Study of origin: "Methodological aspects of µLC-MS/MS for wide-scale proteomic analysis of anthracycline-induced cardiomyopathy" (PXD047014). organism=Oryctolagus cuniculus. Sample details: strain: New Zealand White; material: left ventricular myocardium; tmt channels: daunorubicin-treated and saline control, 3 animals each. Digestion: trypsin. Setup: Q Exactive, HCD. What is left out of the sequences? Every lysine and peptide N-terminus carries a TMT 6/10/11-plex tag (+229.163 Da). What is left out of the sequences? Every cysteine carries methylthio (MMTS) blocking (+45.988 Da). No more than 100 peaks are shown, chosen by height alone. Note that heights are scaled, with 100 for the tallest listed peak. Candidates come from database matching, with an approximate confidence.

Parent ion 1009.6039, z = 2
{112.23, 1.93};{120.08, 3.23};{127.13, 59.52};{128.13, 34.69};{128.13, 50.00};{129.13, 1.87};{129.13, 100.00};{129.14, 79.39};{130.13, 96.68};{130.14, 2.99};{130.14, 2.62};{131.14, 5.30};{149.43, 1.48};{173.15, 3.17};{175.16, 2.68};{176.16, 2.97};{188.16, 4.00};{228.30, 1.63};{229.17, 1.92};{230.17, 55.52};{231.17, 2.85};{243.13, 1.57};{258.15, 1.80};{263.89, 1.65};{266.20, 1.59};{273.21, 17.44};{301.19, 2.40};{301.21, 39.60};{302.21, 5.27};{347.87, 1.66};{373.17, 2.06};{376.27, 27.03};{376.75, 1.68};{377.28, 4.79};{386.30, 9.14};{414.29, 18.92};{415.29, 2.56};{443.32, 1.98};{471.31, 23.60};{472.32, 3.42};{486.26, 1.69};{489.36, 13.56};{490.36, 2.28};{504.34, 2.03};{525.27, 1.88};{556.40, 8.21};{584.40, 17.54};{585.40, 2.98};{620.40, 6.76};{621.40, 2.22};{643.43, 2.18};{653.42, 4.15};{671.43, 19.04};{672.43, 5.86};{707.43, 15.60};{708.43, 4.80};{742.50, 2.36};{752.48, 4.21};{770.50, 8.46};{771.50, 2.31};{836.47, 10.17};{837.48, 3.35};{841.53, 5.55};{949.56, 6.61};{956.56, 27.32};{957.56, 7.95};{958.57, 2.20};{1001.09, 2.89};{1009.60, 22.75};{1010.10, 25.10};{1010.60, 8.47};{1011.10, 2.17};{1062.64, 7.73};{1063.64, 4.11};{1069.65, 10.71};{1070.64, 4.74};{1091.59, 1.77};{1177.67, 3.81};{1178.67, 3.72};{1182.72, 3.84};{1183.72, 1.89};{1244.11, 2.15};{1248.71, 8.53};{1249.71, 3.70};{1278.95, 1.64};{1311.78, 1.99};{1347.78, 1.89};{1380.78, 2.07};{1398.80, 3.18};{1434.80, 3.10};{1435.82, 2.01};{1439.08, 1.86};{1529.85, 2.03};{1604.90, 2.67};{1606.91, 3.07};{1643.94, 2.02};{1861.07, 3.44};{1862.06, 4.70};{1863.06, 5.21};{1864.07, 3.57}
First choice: AIGLSVADLIESMLK 0.99
Modified residues: only the fixed ones; Formula: C85[13C]8H162N18[15N]2O26S; Precursor error: +1.7 ppm; Intensity explained: 93%; Cleavages seen: 14 of 14; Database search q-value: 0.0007; Protein: L-lactate dehydrogenase B chain (LDHB, P13490); Location: 135-149; Taxon: Oryctolagus cuniculus; Termini: one end was not made by the enzyme; Order taken from the database: none
Ions assigned: y1 = 376.27, y2 = 489.36, y3 = 620.40, y4 = 707.43, y5 = 836.47, y6 = 949.56, y7 = 1062.64, y8 = 1177.67, y9 = 1248.71, y10 = 1347.78, y11 = 1434.80, y13 = 1604.90, b1 = 301.21, b2 = 414.29, b3 = 471.31, b4 = 584.40, b5 = 671.43, b6 = 770.50, b7 = 841.53, b8 = 956.56, b9 = 1069.65, b10 = 1182.72, b11 = 1311.78, b12 = 1398.80, b13 = 1529.85, b5-18 = 653.42, b6-18 = 752.48, a1 = 273.21, a2 = 386.30, a3 = 443.32, a4 = 556.40, a5 = 643.43, a6 = 742.50, precursor-17^2+ = 1001.09, precursor^2+ = 1009.60, internal-IE = 243.13, internal-GLS = 258.15, internal-SVAD = 373.17, cleaved tag = 230.17, reporter ion = 127.13, reporter ion = 128.13, reporter ion = 128.13, reporter ion = 129.13, reporter ion = 129.13, reporter ion = 129.14, reporter ion = 130.13, reporter ion = 130.14, reporter ion = 130.14, reporter ion = 131.14, cleaved tag 13C = 231.17, b1 13C = 302.21, y1 13C = 377.28, b2 13C = 415.29, b3 13C = 472.32, y2 13C = 490.36, b4 13C = 585.40, y3 13C = 621.40, b5 13C = 672.43, y4 13C = 708.43, b6 13C = 771.50, y5 13C = 837.48, b8 13C = 957.56, b8 13C2 = 958.57, precursor^2+ 13C = 1010.10, precursor^2+ 13C2 = 1010.60, precursor^2+ 13C3 = 1011.10, y7 13C = 1063.64, b9 13C = 1070.64, y8 13C = 1178.67, y9 13C = 1249.71